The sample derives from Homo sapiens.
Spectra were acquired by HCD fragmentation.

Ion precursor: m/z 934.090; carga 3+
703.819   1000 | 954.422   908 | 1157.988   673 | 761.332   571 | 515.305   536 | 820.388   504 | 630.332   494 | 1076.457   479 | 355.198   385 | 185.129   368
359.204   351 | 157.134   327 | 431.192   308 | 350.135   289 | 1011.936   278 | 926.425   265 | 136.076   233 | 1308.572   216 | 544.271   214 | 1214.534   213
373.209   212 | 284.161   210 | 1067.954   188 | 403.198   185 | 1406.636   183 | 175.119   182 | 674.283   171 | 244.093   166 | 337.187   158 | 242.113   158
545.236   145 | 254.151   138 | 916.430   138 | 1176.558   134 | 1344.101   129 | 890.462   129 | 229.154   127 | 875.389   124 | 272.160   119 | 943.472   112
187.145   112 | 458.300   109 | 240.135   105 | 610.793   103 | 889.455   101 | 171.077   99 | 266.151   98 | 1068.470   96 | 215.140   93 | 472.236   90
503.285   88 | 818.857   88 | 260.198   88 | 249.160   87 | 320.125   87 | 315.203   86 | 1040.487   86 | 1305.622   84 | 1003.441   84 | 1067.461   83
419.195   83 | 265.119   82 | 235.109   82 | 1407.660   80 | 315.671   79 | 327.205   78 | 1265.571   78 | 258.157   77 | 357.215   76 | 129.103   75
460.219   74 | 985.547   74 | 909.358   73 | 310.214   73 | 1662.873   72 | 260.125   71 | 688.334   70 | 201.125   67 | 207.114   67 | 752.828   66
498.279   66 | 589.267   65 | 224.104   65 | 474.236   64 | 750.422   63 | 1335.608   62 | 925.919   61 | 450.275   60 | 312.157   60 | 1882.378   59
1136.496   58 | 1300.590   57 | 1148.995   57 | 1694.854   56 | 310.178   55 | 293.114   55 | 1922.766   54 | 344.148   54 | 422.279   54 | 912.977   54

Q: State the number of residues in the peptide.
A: Residues: 25.

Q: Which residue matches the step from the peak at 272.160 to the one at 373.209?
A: The match is threonine (T): gap 101.049, residue mass 101.048.

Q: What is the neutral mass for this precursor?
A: Evaluating 3 × (m/z − 1.00728) gives 2799.248 Da.

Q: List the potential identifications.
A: IASTLYEDGTLDDGEYNPTDDRPSR
Match confidence: 99%
Next best: n/a

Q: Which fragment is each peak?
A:
Imm-Y	136.076
a2	157.134
y1	175.119
b2	185.129
TL-CO internal	187.145
TL internal	215.140
AST-H2O internal	242.113
b3-H2O	254.151
y4^2	258.157
AST internal	260.125
YE-CO internal	265.119
b3	272.160
YE internal	293.114
y5^2	315.671
LDD internal	344.148
GEY internal	350.135
b4-H2O	355.198
y3	359.204
b4	373.209
y8^2	472.236
y4-NH3	498.279
y4	515.305
y10^2	610.793
y5	630.332
y12^2	703.819
y13^2	761.332
y15^2	875.389
y16^2	925.919
y8-NH3	926.425
y17^2	954.422
y18^2	1011.936
y19-H2O^2	1067.461
y19-NH3^2	1067.954
y19^2	1076.457
y20-H2O^2	1148.995
y20^2	1157.988
y21^2	1214.534
y23^2	1308.572
y24^2	1344.101
y12	1406.636